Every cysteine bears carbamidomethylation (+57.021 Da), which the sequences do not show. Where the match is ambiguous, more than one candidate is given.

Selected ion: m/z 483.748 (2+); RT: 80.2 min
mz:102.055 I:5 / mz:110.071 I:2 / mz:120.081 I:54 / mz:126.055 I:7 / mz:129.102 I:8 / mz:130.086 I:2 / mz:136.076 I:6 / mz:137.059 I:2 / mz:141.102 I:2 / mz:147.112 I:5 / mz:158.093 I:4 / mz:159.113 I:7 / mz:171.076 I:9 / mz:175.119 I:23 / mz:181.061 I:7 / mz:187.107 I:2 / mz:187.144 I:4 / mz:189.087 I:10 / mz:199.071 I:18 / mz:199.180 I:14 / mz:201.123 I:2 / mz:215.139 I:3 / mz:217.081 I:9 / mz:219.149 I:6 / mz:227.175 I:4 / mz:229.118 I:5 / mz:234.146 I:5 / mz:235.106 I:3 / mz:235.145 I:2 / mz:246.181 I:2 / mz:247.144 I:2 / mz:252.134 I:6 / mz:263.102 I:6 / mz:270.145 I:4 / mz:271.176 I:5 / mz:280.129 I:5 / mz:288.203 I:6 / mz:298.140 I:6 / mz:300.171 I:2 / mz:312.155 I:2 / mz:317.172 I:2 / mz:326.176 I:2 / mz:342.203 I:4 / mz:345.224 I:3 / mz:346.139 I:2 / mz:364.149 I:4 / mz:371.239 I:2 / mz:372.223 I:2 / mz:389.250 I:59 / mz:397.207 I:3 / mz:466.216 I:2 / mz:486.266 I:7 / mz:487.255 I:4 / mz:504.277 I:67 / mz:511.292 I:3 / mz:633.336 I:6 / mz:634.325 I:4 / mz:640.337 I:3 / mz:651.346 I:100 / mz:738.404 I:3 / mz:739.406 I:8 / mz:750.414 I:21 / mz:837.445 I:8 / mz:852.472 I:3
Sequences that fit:
- ESVFDTLR 0.99
Calculated monoisotopic mass: 965.4818 Da
Bond coverage: 7 of 7
Protein match: 1-deoxy-D-xylulose-5-phosphate synthase (dxs, A0AAI8ML58)
Annotation: 102.055 -> a1; 120.081 -> imm F; 158.093 -> y1-NH3; 159.113 -> internal SV-CO; 175.119 -> y1; 187.107 -> internal SV; 187.144 -> internal TL-CO; 189.087 -> a2; 199.071 -> b2-H2O; 215.139 -> internal TL; 217.081 -> b2; 219.149 -> internal VF-CO; 235.106 -> internal FD-CO; 247.144 -> internal VF; 263.102 -> internal FD; 271.176 -> y2-NH3; 288.203 -> y2; 298.140 -> b3-H2O; 317.172 -> y5-H2O^2+; 326.176 -> y5^2+; 346.139 -> internal FDT-H2O; 364.149 -> internal FDT; 371.239 -> y3-H2O; 372.223 -> y3-NH3; 389.250 -> y3; 486.266 -> y4-H2O; 487.255 -> y4-NH3; 504.277 -> y4; 633.336 -> y5-H2O; 634.325 -> y5-NH3; 651.346 -> y5; 750.414 -> y6; 837.445 -> y7

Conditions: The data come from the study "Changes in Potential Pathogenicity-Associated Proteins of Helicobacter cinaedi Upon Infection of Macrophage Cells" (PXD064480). Origin (species): Helicobacter cinaedi CCUG 18818 = ATCC BAA-847. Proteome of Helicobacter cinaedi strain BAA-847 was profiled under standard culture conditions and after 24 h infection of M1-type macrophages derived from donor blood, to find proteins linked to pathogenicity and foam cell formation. Conditions of this sample: strain: ATCC BAA-847. enzyme=trypsin. Mass spectrometer used: Q Exactive HF.